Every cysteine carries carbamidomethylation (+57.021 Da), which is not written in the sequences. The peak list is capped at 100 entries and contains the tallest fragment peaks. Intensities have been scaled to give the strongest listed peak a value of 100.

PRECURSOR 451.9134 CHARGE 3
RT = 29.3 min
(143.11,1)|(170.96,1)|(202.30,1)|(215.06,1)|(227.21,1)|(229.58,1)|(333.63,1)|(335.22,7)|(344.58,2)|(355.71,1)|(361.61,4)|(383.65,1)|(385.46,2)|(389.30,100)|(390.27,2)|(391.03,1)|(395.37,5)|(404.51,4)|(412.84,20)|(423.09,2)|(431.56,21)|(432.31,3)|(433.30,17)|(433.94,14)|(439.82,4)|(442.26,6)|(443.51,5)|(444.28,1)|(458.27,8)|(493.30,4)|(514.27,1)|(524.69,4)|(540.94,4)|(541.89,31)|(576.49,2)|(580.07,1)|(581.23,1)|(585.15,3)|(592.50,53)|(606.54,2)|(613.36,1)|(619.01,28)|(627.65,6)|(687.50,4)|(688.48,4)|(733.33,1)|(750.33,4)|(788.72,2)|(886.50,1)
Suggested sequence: VATPVNWKPGER (prob. 99%)
Elemental formula: C61H96N18O17
Monoisotopic mass: 1352.7201 Da
Error: -1.3 ppm
Explained intensity: 61%
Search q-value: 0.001
Measured neutral mass: 1352.718 Da
Order taken from the database: V1-A2, V5-K8, P9-R12
What each peak is:
458.27  y4
493.30  y8^2
541.89  y9^2
361.61  y9^3
592.50  y10^2
395.37  y10^3
389.30  y10-H2O^3
619.01  y11-H2O^2
750.33  b7-H2O
439.82  b8-H2O^2

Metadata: Species of origin: Oryza sativa. Tryptic digests of cultured rice cell proteins, optionally fractionated by SCX or IEF; nanoLC-MS/MS on an LTQ Orbitrap hybrid ion trap-orbitrap. Experimental condition: material: undifferentiated cultured cells; extract: tryptic digest; fraction: SCX flow-through. The peptides result from digestion with trypsin. Instrument: LTQ Orbitrap (fragmentation by CID). Fragment m/z values are accurate only to about 0.5.